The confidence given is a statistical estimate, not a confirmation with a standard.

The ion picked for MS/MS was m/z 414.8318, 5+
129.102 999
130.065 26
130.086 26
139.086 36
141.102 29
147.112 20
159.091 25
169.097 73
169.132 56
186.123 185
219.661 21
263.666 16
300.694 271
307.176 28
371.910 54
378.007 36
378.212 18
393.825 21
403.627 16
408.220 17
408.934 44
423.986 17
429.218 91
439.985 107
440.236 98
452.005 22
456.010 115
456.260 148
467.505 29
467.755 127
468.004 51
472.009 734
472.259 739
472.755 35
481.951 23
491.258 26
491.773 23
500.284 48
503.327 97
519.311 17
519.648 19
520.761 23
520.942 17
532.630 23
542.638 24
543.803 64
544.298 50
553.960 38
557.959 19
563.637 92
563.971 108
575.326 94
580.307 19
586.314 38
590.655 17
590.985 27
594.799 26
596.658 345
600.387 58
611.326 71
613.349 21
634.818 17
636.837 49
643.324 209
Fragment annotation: 147.112 y1, 503.327 y4, 300.694 y5++, 500.284 y8++, 543.803 y9++, 636.837 y10++, 563.637 y13+++, 596.658 y14+++, 186.123 b2, 129.102 y1-H2O, 130.086 y1-NH3, 491.773 y8-NH3++, 169.097 b2-NH3, 613.349 internal-PVRIM(ox), 159.091 imm W, 563.971 y13+++ iso1
Peptide candidates:
1. GKPVRIM(ox)WSQRDPSLRK (prob. 99%)
Molecular formula: C90H152N30O24S
Calculated mass: 2069.1316 Da
Stretches of unproven order: G1-K2, R5-M7, Q10-D12, S14-R16

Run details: The analysed material came from Homo sapiens. Cleavage enzyme: trypsin. Spectra were acquired by HCD fragmentation.